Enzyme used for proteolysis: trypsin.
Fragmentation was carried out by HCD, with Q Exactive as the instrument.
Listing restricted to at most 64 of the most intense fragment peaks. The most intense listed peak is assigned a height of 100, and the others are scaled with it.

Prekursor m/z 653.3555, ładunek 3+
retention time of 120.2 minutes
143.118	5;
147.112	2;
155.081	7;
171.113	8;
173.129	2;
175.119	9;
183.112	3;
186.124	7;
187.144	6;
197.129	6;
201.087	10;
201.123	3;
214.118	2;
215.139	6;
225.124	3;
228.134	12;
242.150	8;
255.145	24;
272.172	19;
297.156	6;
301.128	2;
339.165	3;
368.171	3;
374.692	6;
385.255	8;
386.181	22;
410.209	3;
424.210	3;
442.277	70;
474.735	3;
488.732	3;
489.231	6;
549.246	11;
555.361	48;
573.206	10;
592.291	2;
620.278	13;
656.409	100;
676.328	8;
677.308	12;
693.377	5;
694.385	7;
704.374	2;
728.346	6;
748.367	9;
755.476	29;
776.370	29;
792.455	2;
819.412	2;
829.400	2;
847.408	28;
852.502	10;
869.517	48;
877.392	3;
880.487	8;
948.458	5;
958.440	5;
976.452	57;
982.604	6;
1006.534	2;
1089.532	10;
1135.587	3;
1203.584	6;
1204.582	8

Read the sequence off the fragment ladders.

The precursor has m/z 653.3555 and charge 3+, which gives a neutral mass of 1957.045 Da.

Reading the y ions from the C-terminus, with water plus a proton (19.018) as the start:
y1 175.119: +156.101 = R
y2 272.172: +97.053 = P
y3 385.255: +113.083 = L/I
y4 442.277: +57.022 = G
y5 555.361: +113.084 = L/I
y6 656.409: +101.048 = T
y7 755.476: +99.067 = V
y8 869.517: +114.041 = N
y9 982.604: +113.087 = L/I
Delta mass, final y ion to intact peptide (MH+): 975.45 = unidentified residues

From a start of one proton (1.007), the b ions read from the N-terminal end:
b(n) 386.181: +385.174 = unidentified residues
b(n) 549.246: +163.065 = Y
b(n) 620.278: +71.032 = A
b(n) 677.308: +57.030 = G
b(n) 776.370: +99.062 = V
b(n) 847.408: +71.038 = A
b(n) 976.452: +129.044 = E
b(n) 1089.532: +113.080 = L/I
b(n) 1203.584: +114.052 = N

These steps get as far as {385.174}YAGVAELNVTLGLPR, leaving the gaps open. I and L are not distinguished.

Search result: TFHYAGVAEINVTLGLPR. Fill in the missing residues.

Gap 385.174 -> TFH (385.175)
The peptide's calculated mass is 1957.042 Da.

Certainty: 99%
Explained peaks:
y1: 175.119
y2: 272.172
y3: 385.255
y4: 442.277
y5: 555.361
y6: 656.409
y7: 755.476
y8: 869.517
y9: 982.604
b3: 386.181
b4: 549.246
b5: 620.278
b6: 677.308
b7: 776.370
b8: 847.408
b8++: 424.210
b9: 976.452
b9++: 488.732
b10: 1089.532
b11: 1203.584
y2-NH3: 255.145
y8-NH3: 852.502
b3-H2O: 368.171
b8-H2O: 829.400
b9-H2O: 958.440
a5: 592.291
a8: 819.412
a9: 948.458
int VA-CO: 143.118
int VA: 171.113
int VT-CO: 173.129
int VT-H2O: 183.112
int NV-CO: 186.124
int TL-CO: 187.144
int TL-H2O: 197.129
int AE: 201.087
int VT: 201.123
int NV: 214.118
int TL: 215.139
int IN: 228.134
int HY: 301.128
b11 isotope: 1204.582